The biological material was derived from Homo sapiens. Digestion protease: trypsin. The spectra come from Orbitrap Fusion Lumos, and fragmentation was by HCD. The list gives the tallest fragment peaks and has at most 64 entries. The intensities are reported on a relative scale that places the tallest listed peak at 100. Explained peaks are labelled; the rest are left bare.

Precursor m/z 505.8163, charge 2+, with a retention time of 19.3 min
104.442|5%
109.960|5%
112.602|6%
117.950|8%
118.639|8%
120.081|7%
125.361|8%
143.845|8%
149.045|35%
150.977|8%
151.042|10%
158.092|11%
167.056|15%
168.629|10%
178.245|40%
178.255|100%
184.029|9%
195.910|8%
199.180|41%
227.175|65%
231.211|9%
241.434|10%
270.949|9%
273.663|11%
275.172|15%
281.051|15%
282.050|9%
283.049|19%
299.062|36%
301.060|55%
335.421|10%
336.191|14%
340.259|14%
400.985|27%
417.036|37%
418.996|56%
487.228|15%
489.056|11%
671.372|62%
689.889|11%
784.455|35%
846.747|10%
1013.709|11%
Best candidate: no peptide assigned
Neutral mass: 1009.618 Da